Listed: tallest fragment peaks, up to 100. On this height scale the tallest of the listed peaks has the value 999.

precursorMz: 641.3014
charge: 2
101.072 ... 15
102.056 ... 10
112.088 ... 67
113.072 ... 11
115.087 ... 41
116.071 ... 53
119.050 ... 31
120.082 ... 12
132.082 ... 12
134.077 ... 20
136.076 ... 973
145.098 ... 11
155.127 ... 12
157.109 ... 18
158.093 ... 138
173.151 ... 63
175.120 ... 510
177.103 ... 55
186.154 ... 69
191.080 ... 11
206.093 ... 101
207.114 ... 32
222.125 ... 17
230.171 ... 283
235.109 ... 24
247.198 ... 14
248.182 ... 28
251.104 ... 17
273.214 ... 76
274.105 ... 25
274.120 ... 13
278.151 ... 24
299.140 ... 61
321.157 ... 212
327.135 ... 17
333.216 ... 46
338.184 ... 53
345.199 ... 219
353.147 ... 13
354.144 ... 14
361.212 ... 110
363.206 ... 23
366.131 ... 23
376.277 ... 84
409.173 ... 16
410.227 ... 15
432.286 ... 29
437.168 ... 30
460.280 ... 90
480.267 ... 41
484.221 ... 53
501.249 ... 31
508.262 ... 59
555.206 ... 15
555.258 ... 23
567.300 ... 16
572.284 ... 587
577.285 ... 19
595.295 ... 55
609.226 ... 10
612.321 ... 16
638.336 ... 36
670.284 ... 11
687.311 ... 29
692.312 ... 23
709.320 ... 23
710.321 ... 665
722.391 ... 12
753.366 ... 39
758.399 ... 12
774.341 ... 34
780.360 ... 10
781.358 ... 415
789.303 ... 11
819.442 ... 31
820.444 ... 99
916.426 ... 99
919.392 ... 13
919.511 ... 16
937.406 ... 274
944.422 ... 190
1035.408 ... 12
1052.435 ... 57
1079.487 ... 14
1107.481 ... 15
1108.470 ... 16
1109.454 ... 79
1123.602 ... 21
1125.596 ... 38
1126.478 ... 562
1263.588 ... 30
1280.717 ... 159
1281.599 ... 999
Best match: [TMT6plex]-DYSDAYYR
Probability: 99%
Elemental formula: C55[13C]4H81N12[15N]O19; Precursor error: +0.5 ppm; Intensity explained: 73%; Observed mass: 1280.588 Da; Order not fixed by the main ion series: none
Peaks accounted for: 1281.599 (prec), 136.076 (imm. Y), 710.321 (b4), 572.284 (y4), 175.120 (y1), 781.358 (b5), 230.171 (cleaved tag), 937.406 (y7), 345.199 (b1), 321.157 (y2-NH3), 944.422 (b6), 158.093 (y1-NH3), 916.426 (a6), 112.088 (imm. R-NH3), 299.140 (internal-YY-CO), 508.262 (b2), 595.295 (b3), 484.221 (y3-NH3), 338.184 (y2), 480.267 (a2), 753.366 (a5), 774.341 (y6), 207.114 (internal-AY-CO), 501.249 (y3), 437.168 (internal-YSDA), 687.311 (y5), 274.105 (internal-SDA), 235.109 (internal-AY), 692.312 (b4-H2O), 366.131 (internal-YSD), 555.258 (y4-NH3), 577.285 (b3-H2O), 157.109 (y1-H2O), 251.104 (internal-YS), 327.135 (internal-YY), 567.300 (a3), 1107.481 (b7), 1079.487 (a7), 919.392 (y7-H2O), 670.284 (y5-NH3)

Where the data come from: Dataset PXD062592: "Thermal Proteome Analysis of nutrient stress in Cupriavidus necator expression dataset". The sample was prepared from Cupriavidus necator H16. Conditions of this sample: strain: H16; material: cells. Digestion protease: trypsin. Instrument for these spectra: Q Exactive. Note that fragments of known charge are reported as if singly charged.